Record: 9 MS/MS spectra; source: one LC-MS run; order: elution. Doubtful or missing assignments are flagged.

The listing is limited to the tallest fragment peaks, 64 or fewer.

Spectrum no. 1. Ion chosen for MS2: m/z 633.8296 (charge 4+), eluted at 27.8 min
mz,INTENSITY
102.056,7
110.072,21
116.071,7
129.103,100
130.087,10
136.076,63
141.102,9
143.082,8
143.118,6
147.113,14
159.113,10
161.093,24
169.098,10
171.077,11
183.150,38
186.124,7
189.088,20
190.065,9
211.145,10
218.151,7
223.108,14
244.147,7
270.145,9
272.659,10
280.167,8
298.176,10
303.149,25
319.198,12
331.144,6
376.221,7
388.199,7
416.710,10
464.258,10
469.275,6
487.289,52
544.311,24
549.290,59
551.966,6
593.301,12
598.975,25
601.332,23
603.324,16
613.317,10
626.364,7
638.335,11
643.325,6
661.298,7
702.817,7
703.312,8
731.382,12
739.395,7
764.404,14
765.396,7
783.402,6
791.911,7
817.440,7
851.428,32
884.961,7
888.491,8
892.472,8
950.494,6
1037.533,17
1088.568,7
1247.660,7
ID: TSETKH[Carbamidomethyl]DTSLKPISVSYNPATAK (0.50); TSE[Carbamidomethyl]TKHDTSLKPISVSYNPATAK (0.10); TSETKHD[Carbamidomethyl]TSLKPISVSYNPATAK (0.05)
Annotation (first sequence): y1 at 147.113, y2 at 218.151, y3 at 319.198, y5 at 487.289, y5^2 at 244.147, y6 at 601.332, y8 at 851.428, y9 at 950.494, y10 at 1037.533, y12 at 1247.660, b2 at 189.088, b11^2 at 643.325, b14^2 at 791.911, b16^2 at 884.961, y1-18 at 129.103, y1-17 at 130.087, y5-18 at 469.275, b2-18 at 171.077, b13-18^2 at 739.395, b14-17^2 at 783.402, a2 at 161.093, int. PAT at 270.145, int. PIS-18 at 280.167, int. PIS at 298.176, Imm-E at 102.056, Imm-H at 110.072, Imm-Y at 136.076

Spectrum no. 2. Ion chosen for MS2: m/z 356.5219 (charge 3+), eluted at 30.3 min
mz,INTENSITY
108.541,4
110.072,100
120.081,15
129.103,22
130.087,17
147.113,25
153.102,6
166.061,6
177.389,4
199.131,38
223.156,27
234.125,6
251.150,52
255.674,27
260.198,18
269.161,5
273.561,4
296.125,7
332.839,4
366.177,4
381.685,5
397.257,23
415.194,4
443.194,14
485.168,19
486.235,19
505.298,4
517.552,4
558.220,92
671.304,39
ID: [Carbamidomethyl]-QEQDLLHK (0.30)
Annotation: y1 at 147.113, y3 at 397.257, y3^2 at 199.131, y4^2 at 255.674, b3 at 443.194, b4 at 558.220, b5 at 671.304, y1-18 at 129.103, y1-17 at 130.087, a3 at 415.194, int. LH-28 at 223.156, int. LH at 251.150, Imm-H at 110.072

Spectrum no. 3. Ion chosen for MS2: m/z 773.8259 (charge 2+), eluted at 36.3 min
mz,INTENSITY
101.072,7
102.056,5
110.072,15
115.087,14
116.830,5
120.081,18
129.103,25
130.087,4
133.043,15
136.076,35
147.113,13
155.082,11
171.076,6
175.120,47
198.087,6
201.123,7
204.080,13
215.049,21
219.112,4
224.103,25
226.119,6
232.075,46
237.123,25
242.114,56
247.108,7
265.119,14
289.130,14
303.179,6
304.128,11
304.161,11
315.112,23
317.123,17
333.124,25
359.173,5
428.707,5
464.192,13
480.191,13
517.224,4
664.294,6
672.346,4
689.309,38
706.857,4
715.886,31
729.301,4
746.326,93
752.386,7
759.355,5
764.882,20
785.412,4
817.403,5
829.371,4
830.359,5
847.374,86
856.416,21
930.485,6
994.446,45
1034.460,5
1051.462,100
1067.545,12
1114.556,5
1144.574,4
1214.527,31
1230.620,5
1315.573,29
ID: AC[Carbamidomethyl]TYGFTGPQC[Carbamidomethyl]ER (0.99)
Modifications: carbamidomethylation on C2 and carbamidomethylation on C11
Monoisotopic mass: 1545.6340 Da
Mass error: +2.1 ppm
Intensity explained: 64%
Species: Homo sapiens
Annotation: y1 at 175.120, y2 at 304.161, y3 at 464.192, y5 at 689.309, y6 at 746.326, y7 at 847.374, y8 at 994.446, y9 at 1051.462, y10 at 1214.527, y11 at 1315.573, b2 at 232.075, b3 at 333.124, y6-17 at 729.301, y7-18 at 829.371, b3-18 at 315.112, a2 at 204.080, int. GP at 155.082, int. PQ at 226.119, int. TY-28 at 237.123, int. TY-18 at 247.108, int. TY at 265.119, Imm-Q at 101.072, Imm-E at 102.056, Imm-F at 120.081, Imm-C(cam) at 133.043, Imm-Y at 136.076

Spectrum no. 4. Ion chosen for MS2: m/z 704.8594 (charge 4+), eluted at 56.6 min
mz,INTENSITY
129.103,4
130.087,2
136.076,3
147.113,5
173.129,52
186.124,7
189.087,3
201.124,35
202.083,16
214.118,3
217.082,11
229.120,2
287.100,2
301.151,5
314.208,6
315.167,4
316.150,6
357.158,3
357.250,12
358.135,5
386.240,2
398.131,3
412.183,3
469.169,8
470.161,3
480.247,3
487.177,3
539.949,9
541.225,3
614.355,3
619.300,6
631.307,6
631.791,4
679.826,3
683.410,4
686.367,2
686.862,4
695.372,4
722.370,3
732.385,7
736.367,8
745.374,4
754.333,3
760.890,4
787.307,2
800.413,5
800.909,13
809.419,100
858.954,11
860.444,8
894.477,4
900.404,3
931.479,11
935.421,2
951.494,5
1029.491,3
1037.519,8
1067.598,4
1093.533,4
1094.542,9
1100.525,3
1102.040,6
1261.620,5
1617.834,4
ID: SLLSNVEGDNAVPMQH[Carbamidomethyl]NNRPTQPLK (0.70)
Annotation: y1 at 147.113, y3 at 357.250, y6 at 683.410, y9 at 1067.598, y11^2 at 695.372, y12^2 at 760.890, y13 at 1617.834, y13^2 at 809.419, y13^3 at 539.949, y14^2 at 858.954, y15^2 at 894.477, y16^2 at 951.494, y18^2 at 1037.519, y19^2 at 1102.040, b2 at 201.124, b3 at 314.208, b6 at 614.355, b8 at 800.413, b10 at 1029.491, b11 at 1100.525, y1-18 at 129.103, y1-17 at 130.087, y11-18^2 at 686.367, y11-17^2 at 686.862, y13-17^2 at 800.909, y19-17^2 at 1093.533, a2 at 173.129, int. NV-28 at 186.124, int. SN at 202.083, int. NV at 214.118, int. VE at 229.120, int. GDN at 287.100, int. SNV at 301.151, int. LSN at 315.167, int. PMQ at 357.158, int. GDNA at 358.135

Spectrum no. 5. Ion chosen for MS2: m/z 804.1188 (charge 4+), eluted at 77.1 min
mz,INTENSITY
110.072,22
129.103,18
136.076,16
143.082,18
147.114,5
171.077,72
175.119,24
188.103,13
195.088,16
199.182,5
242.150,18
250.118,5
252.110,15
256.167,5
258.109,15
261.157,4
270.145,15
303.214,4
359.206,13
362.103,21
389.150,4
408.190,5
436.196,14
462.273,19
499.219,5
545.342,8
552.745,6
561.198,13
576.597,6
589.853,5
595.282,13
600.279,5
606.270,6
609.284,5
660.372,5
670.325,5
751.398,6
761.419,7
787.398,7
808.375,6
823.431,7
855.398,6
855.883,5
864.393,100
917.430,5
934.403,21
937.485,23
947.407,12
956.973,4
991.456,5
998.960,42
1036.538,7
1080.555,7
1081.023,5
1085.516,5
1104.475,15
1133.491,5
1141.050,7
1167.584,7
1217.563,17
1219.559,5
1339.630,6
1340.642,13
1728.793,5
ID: GHP[Oxidation]GAP[Oxidation]GPSGSP[Oxidation]GLP[Oxidation]GVP[Oxidation]GSMGDMVNYDEIKR (0.70)
Annotation: y1 at 175.119, y2 at 303.214, y4 at 545.342, y5 at 660.372, y6 at 823.431, y7 at 937.485, y8 at 1036.538, y9 at 1167.584, y11 at 1339.630, y11^2 at 670.325, y15^2 at 864.393, y15^3 at 576.597, y18^2 at 998.960, b2 at 195.088, b5 at 436.196, b7 at 606.270, b11 at 934.403, b13 at 1104.475, b13^2 at 552.745, b14 at 1217.563, b14^2 at 609.284, y15-18^2 at 855.398, y15-17^2 at 855.883, b14-18^2 at 600.279, int. P[Oxidation]G-28 at 143.082, int. P[Oxidation]G at 171.077, int. GSP[Oxidation] at 258.109, int. P[Oxidation]GV at 270.145, int. P[Oxidation]GSM at 389.150, int. P[Oxidation]GPSGS at 499.219, int. P[Oxidation]GSMGD at 561.198, Imm-H at 110.072, Imm-Y at 136.076

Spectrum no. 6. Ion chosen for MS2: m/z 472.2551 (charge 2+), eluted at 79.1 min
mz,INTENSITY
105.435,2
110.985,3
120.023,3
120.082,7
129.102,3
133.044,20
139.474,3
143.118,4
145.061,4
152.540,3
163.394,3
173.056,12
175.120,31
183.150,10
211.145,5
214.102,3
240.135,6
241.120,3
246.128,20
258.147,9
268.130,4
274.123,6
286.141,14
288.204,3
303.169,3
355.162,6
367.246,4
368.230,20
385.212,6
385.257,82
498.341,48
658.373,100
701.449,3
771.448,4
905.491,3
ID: DGLC[Carbamidomethyl]IPLR (0.99)
Modifications: carbamidomethylation on C4
Monoisotopic mass: 942.4957 Da
Mass error: -0.0 ppm
Intensity explained: 86%
Species: Homo sapiens
Annotation: y1 at 175.120, y2 at 288.204, y3 at 385.257, y4 at 498.341, y5 at 658.373, b2 at 173.056, b3 at 286.141, y3-18 at 367.246, y3-17 at 368.230, b3-18 at 268.130, a2 at 145.061, a3 at 258.147, int. IP-28 at 183.150, int. IP at 211.145, int. LC[Carbamidomethyl]-28 at 246.128, int. LC[Carbamidomethyl] at 274.123, Imm-C(cam) at 133.044

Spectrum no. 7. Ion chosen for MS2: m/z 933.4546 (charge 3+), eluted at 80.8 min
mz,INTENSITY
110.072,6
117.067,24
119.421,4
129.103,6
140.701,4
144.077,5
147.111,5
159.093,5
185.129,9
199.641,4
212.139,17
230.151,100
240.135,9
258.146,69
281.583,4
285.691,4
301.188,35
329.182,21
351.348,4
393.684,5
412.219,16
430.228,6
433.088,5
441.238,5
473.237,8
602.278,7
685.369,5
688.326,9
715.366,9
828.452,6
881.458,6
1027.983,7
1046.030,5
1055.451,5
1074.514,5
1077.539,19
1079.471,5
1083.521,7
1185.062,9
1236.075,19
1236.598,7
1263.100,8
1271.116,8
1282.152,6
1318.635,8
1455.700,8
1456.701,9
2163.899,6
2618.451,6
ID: [Carbamidomethyl]-SLATWENENKIHC[Carbamidomethyl]TQTLLEGDGPK (0.35)
Annotation: y1 at 147.111, y3 at 301.188, y5 at 473.237, y6 at 602.278, y7 at 715.366, y8 at 828.452, y12 at 1318.635, y13 at 1455.700, y20^2 at 1185.062, y22^2 at 1271.116, b2 at 258.146, b3 at 329.182, b4 at 430.228, y1-18 at 129.103, y19-17^2 at 1083.521, b2-18 at 240.135, b4-18 at 412.219, a1 at 117.067, a2 at 230.151, int. LA at 185.129, Imm-H at 110.072, Imm-W at 159.093, y13 isotope at 1456.701

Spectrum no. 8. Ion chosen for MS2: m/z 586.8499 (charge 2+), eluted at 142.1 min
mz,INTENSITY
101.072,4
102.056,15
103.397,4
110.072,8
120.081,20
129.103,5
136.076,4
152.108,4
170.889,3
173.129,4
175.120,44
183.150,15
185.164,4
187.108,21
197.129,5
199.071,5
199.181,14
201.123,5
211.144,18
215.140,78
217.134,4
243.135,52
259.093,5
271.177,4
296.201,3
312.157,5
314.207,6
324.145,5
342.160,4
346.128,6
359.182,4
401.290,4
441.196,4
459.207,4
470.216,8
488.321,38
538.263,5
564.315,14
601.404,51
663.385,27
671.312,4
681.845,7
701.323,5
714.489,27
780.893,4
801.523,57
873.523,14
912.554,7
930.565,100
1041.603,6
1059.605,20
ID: LEESLLSLIR (0.99)
Modifications: none
Monoisotopic mass: 1171.6812 Da
Mass error: +3.4 ppm
Intensity explained: 69%
Species: Homo sapiens
Annotation: y1 at 175.120, y3 at 401.290, y4 at 488.321, y5 at 601.404, y6 at 714.489, y7 at 801.523, y8 at 930.565, y9 at 1059.605, b2 at 243.135, b4 at 459.207, y2-17 at 271.177, y8-18 at 912.554, y9-18 at 1041.603, b4-18 at 441.196, a2 at 215.140, int. SL-28 at 173.129, int. SL at 201.123, int. EE at 259.093, int. SLL at 314.207, int. EES at 346.128, Imm-E at 102.056

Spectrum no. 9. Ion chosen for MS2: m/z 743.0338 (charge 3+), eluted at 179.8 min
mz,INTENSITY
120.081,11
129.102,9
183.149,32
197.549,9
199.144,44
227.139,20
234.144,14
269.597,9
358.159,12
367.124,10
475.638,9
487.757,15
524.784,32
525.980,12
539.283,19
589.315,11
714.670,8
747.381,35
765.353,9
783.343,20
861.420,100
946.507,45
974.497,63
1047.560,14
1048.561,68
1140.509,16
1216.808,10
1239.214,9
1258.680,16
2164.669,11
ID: [Carbamidomethyl]-RLDFTGNLIEDIEDGTFSK (0.35)
Annotation: y2 at 234.144, y5 at 539.283, y7 at 783.343, y10 at 1140.509, b4 at 589.315, b6 at 747.381, b7 at 861.420, b8 at 974.497, b8^2 at 487.757, y1-18 at 129.102, y7-18 at 765.353, a8 at 946.507, int. IED at 358.159, Imm-F at 120.081

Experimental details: The material is from Homo sapiens. Label-free global proteomics of surgically resected meningioma tissue and non-tumor controls (dura and arachnoid mater) from individual patients, analysed by WHO grade and radiological parameters to find prognostic markers. This deposit contains a single run from a meningioma tissue sample. The sample was digested using trypsin. The spectra come from Q Exactive, and fragmentation was by HCD.